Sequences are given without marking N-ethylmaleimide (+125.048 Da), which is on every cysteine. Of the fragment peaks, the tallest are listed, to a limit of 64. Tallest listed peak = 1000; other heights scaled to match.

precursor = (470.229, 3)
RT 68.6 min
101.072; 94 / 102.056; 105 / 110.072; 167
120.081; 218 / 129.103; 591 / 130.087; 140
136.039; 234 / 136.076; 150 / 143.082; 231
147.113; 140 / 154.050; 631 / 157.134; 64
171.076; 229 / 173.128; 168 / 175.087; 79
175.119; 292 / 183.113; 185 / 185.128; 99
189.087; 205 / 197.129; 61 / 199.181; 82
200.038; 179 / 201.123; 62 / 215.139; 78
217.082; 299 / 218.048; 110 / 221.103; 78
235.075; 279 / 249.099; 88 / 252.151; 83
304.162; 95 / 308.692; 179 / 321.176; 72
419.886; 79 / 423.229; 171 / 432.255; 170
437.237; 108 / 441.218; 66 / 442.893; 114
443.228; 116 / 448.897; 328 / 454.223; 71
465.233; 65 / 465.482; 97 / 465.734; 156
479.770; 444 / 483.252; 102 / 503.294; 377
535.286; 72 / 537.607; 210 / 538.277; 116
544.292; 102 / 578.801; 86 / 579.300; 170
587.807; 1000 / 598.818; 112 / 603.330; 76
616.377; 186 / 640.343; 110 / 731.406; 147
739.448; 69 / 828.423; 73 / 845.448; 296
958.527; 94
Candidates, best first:
  SM[Oxidation]SEINDLAKER (almost certain)
Elemental formula: C56H97N17O23S | Calculated monoisotopic mass: 1407.6664 Da | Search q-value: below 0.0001 | Precursor neutral mass: 1407.665 Da | Order not fixed by the main ion series: none
Assigned peaks:
- y10++, 587.81
- y8++, 479.77
- y4, 503.29
- precursor-CH4SO+++, 448.90
- y7, 845.45
- y1, 175.12
- b2, 235.08
- b2-CH4SO, 171.08
- y5, 616.38
- y5++, 308.69
- y7++, 423.23
- y3, 432.26
- y6, 731.41
- immonium E, 102.06
- y9++, 544.29
- y2, 304.16
- y8, 958.53
- y10-H2O++, 578.80
- y4++, 252.15
- y7-NH3, 828.42
- y9-H2O++, 535.29
- y11+++, 441.22

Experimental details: This one is from Drosophila melanogaster. Sample conditions: strain: S2R+; material: cells; genotype: control knockdown (lacZ dsRNA). Digested with trypsin. Instrument: Q Exactive Plus, HCD.